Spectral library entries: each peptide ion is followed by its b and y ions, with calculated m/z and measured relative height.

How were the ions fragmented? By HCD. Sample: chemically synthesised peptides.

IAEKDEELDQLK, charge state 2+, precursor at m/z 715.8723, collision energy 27
- 1317.653 : 5 (y11)
- 1284.632 : 9 (b11)
- 1246.616 : 19 (y10)
- 1171.548 : 15 (b10)
- 1117.573 : 24 (y9)
- 1043.489 : 19 (b9)
- 989.479 : 67 (y8)
- 928.462 : 9 (b8)
- 874.452 : 23 (y7)
- 815.378 : 12 (b7)
- 745.409 : 18 (y6)
- 686.336 : 10 (b6)
- 659.330 : 100 (y11²⁺)
- 642.820 : 2 (b11²⁺)
- 623.812 : 73 (y10²⁺)
- 616.366 : 19 (y5)
- 586.278 : 10 (b10²⁺)
- 559.290 : 48 (y9²⁺)
- 557.293 : 17 (b5)
- 522.248 : 6 (b9²⁺)
- 503.282 : 20 (y4)
- 442.266 : 8 (b4)
- 388.255 : 28 (y3)
- 314.171 : 19 (b3)
- 260.197 : 21 (y2)
- 185.128 : 44 (b2)
- 147.113 : 26 (y1)

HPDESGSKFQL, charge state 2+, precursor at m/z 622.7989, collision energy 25
- 1107.532 : 34 (y10)
- 1010.479 : 36 (y9)
- 985.437 : 11 (b9)
- 895.452 : 10 (y8)
- 838.369 : 17 (b8)
- 766.409 : 7 (y7)
- 710.274 : 10 (b7)
- 679.377 : 4 (y6)
- 557.252 : 53 (b10²⁺)
- 554.269 : 100 (y10²⁺)
- 535.324 : 4 (y4)
- 493.222 : 8 (b9²⁺)
- 479.188 : 6 (b4)
- 419.688 : 1 (b8²⁺)
- 407.229 : 10 (y3)
- 350.146 : 5 (b3)
- 260.160 : 19 (y2)
- 235.119 : 67 (b2)
- 132.102 : 2 (y1)

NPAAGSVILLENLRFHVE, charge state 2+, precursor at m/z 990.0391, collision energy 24
- 1696.938 : 3 (y15)
- 1625.901 : 7 (y14)
- 1595.890 : 4 (b15)
- 1568.880 : 2 (y13)
- 1481.848 : 4 (y12)
- 1448.822 : 9 (b14)
- 1382.779 : 17 (y11)
- 1292.721 : 4 (b13)
- 1269.695 : 13 (y10)
- 1156.611 : 19 (y9)
- 1065.594 : 6 (b11)
- 1043.527 : 19 (y8)
- 936.551 : 9 (b10)
- 933.018 : 16 (y17²⁺)
- 916.513 : 100 (b17²⁺)
- 914.484 : 14 (y7)
- 884.491 : 16 (y16²⁺)
- 866.978 : 69 (b16²⁺)
- 848.973 : 6 (y15²⁺)
- 823.467 : 14 (b9)
- 813.454 : 6 (y14²⁺)
- 800.441 : 4 (y6)
- 798.449 : 2 (b15²⁺)
- 724.915 : 2 (b14²⁺)
- 710.383 : 16 (b8)
- 687.357 : 12 (y5)
- 597.299 : 11 (b7)
- 531.256 : 16 (y4)
- 498.231 : 6 (b6)
- 411.199 : 4 (b5)
- 384.188 : 11 (y3)
- 354.177 : 12 (b4)
- 283.140 : 7 (b3)
- 212.103 : 7 (b2)
- 148.060 : 3 (y1)

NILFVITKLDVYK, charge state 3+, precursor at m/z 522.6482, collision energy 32
- 1225.719 : 5 (y10)
- 1078.651 : 44 (y9)
- 979.582 : 87 (y8)
- 866.498 : 98 (y7)
- 765.451 : 35 (y6)
- 726.447 : 3 (y12²⁺)
- 669.905 : 100 (y11²⁺)
- 637.356 : 42 (y5)
- 613.363 : 100 (y10²⁺)
- 587.355 : 2 (b5)
- 539.829 : 74 (y9²⁺)
- 524.271 : 26 (y4)
- 490.295 : 63 (y8²⁺)
- 433.753 : 22 (y7²⁺)
- 409.245 : 30 (y3)
- 383.229 : 8 (y6²⁺)
- 341.218 : 13 (b3)
- 319.181 : 1 (y5²⁺)
- 310.176 : 34 (y2)
- 228.134 : 65 (b2)
- 147.113 : 45 (y1)

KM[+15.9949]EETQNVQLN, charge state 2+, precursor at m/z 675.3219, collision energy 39
- 1104.499 : 4 (b9)
- 976.440 : 12 (b8)
- 877.372 : 49 (b7)
- 763.329 : 32 (b6)
- 635.271 : 19 (b5)
- 534.223 : 18 (b4)
- 488.724 : 10 (b8²⁺)
- 439.190 : 16 (b7²⁺)
- 405.180 : 7 (b3)
- 382.168 : 6 (b6²⁺)
- 374.203 : 4 (y3)
- 318.139 : 3 (b5²⁺)
- 276.138 : 9 (b2)
- 246.145 : 44 (y2)
- 133.061 : 100 (y1)

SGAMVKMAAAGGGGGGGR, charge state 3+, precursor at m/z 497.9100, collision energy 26
- 1032.496 : 1 (b12)
- 975.475 : 5 (b11)
- 918.454 : 17 (b10)
- 847.416 : 39 (b9)
- 787.381 : 6 (y11)
- 776.379 : 19 (b8)
- 716.343 : 8 (y10)
- 705.342 : 7 (b7)
- 702.845 : 1 (y17²⁺)
- 674.335 : 12 (y16²⁺)
- 645.306 : 23 (y9)
- 638.816 : 15 (y15²⁺)
- 574.269 : 100 (y8)
- 573.296 : 19 (y14²⁺)
- 523.762 : 13 (y13²⁺)
- 517.248 : 60 (y7)
- 516.752 : 3 (b12²⁺)
- 488.241 : 6 (b11²⁺)
- 460.226 : 52 (y6)
- 459.730 : 2 (b10²⁺)
- 446.207 : 15 (b5)
- 424.212 : 6 (b9²⁺)
- 403.205 : 42 (y5)
- 388.693 : 4 (b8²⁺)
- 347.138 : 11 (b4)
- 346.183 : 20 (y4)
- 323.157 : 14 (y9²⁺)
- 289.162 : 7 (y3)
- 287.638 : 16 (y8²⁺)
- 259.128 : 17 (y7²⁺)
- 230.617 : 14 (y6²⁺)
- 216.098 : 21 (b3)
- 202.106 : 10 (y5²⁺)
- 175.119 : 5 (y1)
- 173.595 : 2 (y4²⁺)
- 145.061 : 11 (b2)

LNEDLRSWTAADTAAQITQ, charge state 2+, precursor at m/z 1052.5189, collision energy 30
- 1856.914 : 6 (b17)
- 1743.830 : 11 (b16)
- 1632.834 : 1 (y15)
- 1615.771 : 15 (b15)
- 1544.734 : 13 (b14)
- 1519.750 : 1 (y14)
- 1473.697 : 8 (b13)
- 1372.649 : 29 (b12)
- 1257.622 : 22 (b11)
- 1186.585 : 21 (b10)
- 1115.548 : 16 (b9)
- 1014.500 : 14 (b8)
- 979.484 : 3 (b18²⁺)
- 928.961 : 8 (b17²⁺)
- 872.418 : 8 (b16²⁺)
- 828.421 : 7 (b7)
- 808.389 : 13 (b15²⁺)
- 772.871 : 13 (b14²⁺)
- 741.389 : 16 (b6)
- 737.352 : 30 (b13²⁺)
- 686.828 : 13 (b12²⁺)
- 631.341 : 1 (y6)
- 629.315 : 11 (b11²⁺)
- 593.796 : 5 (b10²⁺)
- 585.288 : 4 (b5)
- 560.304 : 6 (y5)
- 489.267 : 13 (y4)
- 472.204 : 4 (b4)
- 361.208 : 16 (y3)
- 357.177 : 4 (b3)
- 248.124 : 100 (y2)
- 228.134 : 10 (b2)
- 147.076 : 45 (y1)

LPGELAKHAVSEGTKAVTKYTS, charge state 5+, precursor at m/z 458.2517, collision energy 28
- 789.910 : 10 (y15²⁺)
- 769.409 : 24 (y7)
- 721.380 : 33 (y14²⁺)
- 698.372 : 24 (y6)
- 693.036 : 81 (y20³⁺)
- 685.862 : 19 (y13²⁺)
- 674.029 : 14 (y19³⁺)
- 636.328 : 100 (y12²⁺)
- 631.014 : 24 (y18³⁺)
- 599.304 : 43 (y5)
- 593.320 : 33 (y17³⁺)
- 592.812 : 19 (y11²⁺)
- 528.290 : 52 (y10²⁺)
- 526.942 : 52 (y15³⁺)
- 510.292 : 10 (b5)
- 508.798 : 19 (b10²⁺)
- 498.256 : 14 (y4)
- 459.264 : 43 (b9²⁺)
- 449.256 : 19 (y8²⁺)
- 423.745 : 10 (b8²⁺)
- 397.208 : 19 (b4)
- 370.161 : 10 (y3)
- 300.155 : 10 (y5²⁺)
- 211.144 : 10 (b2)
- 207.098 : 24 (y2)
- 106.050 : 33 (y1)

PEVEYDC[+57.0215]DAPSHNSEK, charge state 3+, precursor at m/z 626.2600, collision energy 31
- 1422.559 : 5 (y12)
- 1259.496 : 9 (y11)
- 1144.469 : 10 (y10)
- 1008.362 : 26 (b8)
- 984.438 : 13 (y9)
- 890.360 : 9 (y15²⁺)
- 869.411 : 24 (y8)
- 825.839 : 23 (y14²⁺)
- 798.374 : 100 (y7)
- 776.304 : 14 (y13²⁺)
- 733.304 : 19 (b6)
- 711.783 : 19 (y12²⁺)
- 701.321 : 22 (y6)
- 630.251 : 11 (y11²⁺)
- 618.277 : 17 (b5)
- 614.289 : 15 (y5)
- 572.738 : 12 (y10²⁺)
- 492.723 : 1 (y9²⁺)
- 477.230 : 14 (y4)
- 455.214 : 31 (b4)
- 435.209 : 22 (y8²⁺)
- 399.691 : 47 (y7²⁺)
- 363.187 : 6 (y3)
- 351.164 : 3 (y6²⁺)
- 326.171 : 24 (b3)
- 307.648 : 3 (y5²⁺)
- 276.155 : 4 (y2)
- 227.103 : 63 (b2)
- 147.113 : 13 (y1)